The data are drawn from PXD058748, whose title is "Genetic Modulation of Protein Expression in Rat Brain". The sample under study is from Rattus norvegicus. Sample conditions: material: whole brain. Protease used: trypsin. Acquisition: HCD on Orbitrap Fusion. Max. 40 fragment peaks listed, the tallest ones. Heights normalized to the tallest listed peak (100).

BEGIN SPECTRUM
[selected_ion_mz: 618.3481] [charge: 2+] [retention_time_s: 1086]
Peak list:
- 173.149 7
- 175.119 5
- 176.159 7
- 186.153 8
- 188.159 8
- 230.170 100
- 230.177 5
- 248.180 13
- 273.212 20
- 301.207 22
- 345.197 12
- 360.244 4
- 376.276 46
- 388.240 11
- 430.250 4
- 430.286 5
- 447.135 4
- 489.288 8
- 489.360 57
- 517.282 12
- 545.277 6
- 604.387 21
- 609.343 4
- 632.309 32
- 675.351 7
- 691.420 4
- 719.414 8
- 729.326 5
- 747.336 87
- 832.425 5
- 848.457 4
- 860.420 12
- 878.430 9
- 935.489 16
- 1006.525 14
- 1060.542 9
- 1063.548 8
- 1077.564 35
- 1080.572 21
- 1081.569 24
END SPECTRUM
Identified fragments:
| m/z | ion |
|---|---|
| 376.28 | y1 |
| 489.36 | y2 |
| 604.39 | y3 |
| 719.41 | y4 |
| 848.46 | y5 |
| 935.49 | y6 |
| 301.21 | b1 |
| 388.24 | b2 |
| 517.28 | b3 |
| 632.31 | b4 |
| 747.34 | b5 |
| 860.42 | b6 |
| 729.33 | b5-H2O |
| 273.21 | a1 |
| 360.24 | a2 |
| 489.29 | a3 |
| 832.43 | a6 |
| 609.34 | precursor-H2O++ |
| 447.14 | SEDD internal |
| 230.17 | cleaved tag |
Putative peptide: (tmt)-ASEDDIK(tmt) [99%]
Modifications: a TMT 6/10/11-plex tag on the N-terminus and a TMT 6/10/11-plex tag on K7
Chemical formula: C47[13C]8H92N10[15N]2O19
Monoisotopic mass: 1234.6811 Da
Error: +0.5 ppm
Bond coverage: 6 of 6
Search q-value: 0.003
Protein: Cyclic AMP-dependent transcription factor ATF-2 (Atf2, Q00969)
Residues: 81-87
Protein's organism: Rattus norvegicus